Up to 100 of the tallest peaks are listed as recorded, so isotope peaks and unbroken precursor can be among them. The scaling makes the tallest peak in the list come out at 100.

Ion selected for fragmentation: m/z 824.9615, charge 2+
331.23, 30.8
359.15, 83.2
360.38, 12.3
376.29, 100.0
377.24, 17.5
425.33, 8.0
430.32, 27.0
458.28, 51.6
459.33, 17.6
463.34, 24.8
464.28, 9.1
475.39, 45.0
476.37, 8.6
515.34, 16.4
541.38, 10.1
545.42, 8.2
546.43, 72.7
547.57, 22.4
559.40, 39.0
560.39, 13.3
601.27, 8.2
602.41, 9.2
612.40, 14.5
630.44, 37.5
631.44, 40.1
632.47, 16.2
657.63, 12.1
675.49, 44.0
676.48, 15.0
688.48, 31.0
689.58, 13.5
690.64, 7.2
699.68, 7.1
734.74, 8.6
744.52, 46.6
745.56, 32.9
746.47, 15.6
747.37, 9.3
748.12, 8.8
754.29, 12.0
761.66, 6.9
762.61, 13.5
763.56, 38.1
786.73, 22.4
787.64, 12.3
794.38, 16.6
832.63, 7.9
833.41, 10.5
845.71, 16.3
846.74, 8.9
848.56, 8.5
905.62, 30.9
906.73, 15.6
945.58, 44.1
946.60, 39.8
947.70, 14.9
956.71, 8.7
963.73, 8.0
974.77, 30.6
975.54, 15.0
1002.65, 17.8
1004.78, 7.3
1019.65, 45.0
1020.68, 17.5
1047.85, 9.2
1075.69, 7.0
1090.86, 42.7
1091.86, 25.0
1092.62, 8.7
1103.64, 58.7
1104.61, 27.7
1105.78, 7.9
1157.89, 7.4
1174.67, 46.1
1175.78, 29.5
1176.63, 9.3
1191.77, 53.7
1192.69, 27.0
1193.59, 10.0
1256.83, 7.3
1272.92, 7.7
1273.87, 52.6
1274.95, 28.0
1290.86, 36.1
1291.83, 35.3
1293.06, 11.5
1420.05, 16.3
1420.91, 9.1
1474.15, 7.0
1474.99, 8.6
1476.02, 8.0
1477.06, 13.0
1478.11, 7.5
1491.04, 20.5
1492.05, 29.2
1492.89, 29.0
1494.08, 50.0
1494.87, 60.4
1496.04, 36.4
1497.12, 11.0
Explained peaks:
376.29 → y1 +K[TMT6plex]
475.39 → y2 +V
546.43 → y3 +A
675.49 → y4 +E
905.62 → y6 +TE
1019.65 → y7 +N
1090.86 → y8 +A
1191.77 → y9 +T
1290.86 → y10 +V
359.15 → b1 +[TMT6plex]-E
458.28 → b2 +V
559.40 → b3 +T
630.44 → b4 +A
744.52 → b5 +N
1103.64 → b8 +TEE
1174.67 → b9 +A
1273.87 → b10 +V
1002.65 → y7-NH3
1272.92 → y10-H2O
541.38 → b3-H2O
612.40 → b4-H2O
1256.83 → b10-NH3
331.23 → a1
430.32 → a2
602.41 → a4
1075.69 → a8
377.24 → y1 isotope
459.33 → b2 isotope
476.37 → y2 isotope
547.57 → y3 isotope
560.39 → b3 isotope
676.48 → y4 isotope
906.73 → y6 isotope
1020.68 → y7 isotope
1091.86 → y8 isotope
1104.61 → b8 isotope
1175.78 → b9 isotope
1192.69 → y9 isotope
1274.95 → b10 isotope
1291.83 → y10 isotope
Interpretation: [TMT6plex]-EVTANTEEAVK[TMT6plex]
Conf.: secure, 99%
Other possibilities: none
Modified residues: a TMT 6/10/11-plex tag on the N-terminus and a TMT 6/10/11-plex tag on K11
Error: -0.0 ppm
Share of listed intensity explained: 57%
Bond coverage: 9 of 10
Source protein: Uncharacterized protein (PCAL00307_LOCUS17096, A0A7S4EB54)
Precursor neutral mass: 1647.908 Da
Order not fixed by the main ion series: T6-E7

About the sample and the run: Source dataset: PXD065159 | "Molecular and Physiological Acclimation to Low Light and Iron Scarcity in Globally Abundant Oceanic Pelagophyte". The sample was sourced from Pelagomonas calceolata. Experimental condition: strain: CCMP1756; material: cells; medium: Aquil synthetic seawater; mixed conditions: iron replete, deplete and resupply at high and low light, day and night, plus pooled reference; fraction: 9. Protease: trypsin. Mass spectrometer: LTQ Orbitrap Velos. Fragmentation method: CID. Fragments were measured at unit resolution, so match them within 0.5 m/z.